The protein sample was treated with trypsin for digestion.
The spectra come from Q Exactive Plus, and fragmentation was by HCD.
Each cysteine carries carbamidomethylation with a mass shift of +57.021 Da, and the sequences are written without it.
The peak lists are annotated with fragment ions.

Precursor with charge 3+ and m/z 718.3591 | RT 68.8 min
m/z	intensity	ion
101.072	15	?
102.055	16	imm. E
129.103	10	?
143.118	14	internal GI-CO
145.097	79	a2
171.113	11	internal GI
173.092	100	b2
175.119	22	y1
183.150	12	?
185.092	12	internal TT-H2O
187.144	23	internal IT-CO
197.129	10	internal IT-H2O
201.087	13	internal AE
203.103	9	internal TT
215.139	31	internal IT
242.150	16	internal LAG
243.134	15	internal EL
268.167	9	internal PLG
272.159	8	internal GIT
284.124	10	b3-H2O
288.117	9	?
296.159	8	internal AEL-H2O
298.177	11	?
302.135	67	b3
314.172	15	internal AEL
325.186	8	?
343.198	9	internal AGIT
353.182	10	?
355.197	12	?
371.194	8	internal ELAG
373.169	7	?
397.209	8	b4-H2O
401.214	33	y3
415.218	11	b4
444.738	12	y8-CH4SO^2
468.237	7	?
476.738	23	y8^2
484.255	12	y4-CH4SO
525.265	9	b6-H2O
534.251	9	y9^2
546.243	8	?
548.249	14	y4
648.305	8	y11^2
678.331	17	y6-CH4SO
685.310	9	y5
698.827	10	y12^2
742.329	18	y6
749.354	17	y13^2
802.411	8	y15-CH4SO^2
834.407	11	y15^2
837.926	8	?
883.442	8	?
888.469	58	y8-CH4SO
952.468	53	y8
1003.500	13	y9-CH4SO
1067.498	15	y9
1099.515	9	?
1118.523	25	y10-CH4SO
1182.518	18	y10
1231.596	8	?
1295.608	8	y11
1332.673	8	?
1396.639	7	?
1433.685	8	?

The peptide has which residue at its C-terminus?
That is arginine (R).

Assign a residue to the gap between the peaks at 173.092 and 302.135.
The distance between the peaks is 129.043, which fits the residue mass of glutamate (E), 129.043.

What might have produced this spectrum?
- TAELAGITTLDDPLGHM[Oxidation]PER - 99%

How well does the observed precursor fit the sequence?
Calculated m/z 718.3563 implies an error of +3.9 ppm.